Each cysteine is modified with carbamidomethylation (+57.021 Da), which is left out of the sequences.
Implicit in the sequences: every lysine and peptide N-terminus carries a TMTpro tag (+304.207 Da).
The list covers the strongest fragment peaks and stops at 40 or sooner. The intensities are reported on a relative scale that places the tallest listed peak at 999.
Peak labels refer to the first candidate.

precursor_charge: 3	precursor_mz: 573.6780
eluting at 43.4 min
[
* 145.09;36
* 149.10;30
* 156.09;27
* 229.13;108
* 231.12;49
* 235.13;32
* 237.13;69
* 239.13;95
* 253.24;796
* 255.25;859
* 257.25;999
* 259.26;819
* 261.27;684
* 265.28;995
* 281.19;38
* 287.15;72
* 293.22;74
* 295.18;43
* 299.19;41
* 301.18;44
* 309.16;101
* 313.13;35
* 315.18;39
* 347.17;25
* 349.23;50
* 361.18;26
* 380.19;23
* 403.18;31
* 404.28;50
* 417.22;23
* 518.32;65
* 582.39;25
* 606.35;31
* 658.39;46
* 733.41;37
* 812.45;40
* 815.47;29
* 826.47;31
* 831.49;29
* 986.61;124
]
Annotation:
| m/z | ion |
|---|---|
| 404.28 | b1 |
| 518.32 | b2 |
| 733.41 | b4 |
| 812.45 | b5-18 |
| 986.61 | y6 |
Best candidate: VNSQPGPQKR - 90%
Mods: only the fixed ones; Molecular formula: C62[13C]14H129N19[15N]4O21; Theoretical neutral mass: 1718.0084 Da; Precursor mass error: +2.2 ppm; Matched intensity: 5%; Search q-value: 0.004; Measured neutral mass: 1718.012 Da; Order taken from the database: S3-Q4, P5-R10

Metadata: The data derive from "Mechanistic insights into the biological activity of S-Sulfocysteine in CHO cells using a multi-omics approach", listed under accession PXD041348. The sample was sourced from Cricetulus griseus. Conditions of this sample: run type: fraction series; strain: CHO-K1 GS; material: cells; extract: tryptic peptides, high pH reversed-phase fraction; fraction: fraction 4. Digestion enzyme: trypsin. These spectra were measured on timsTOF Pro.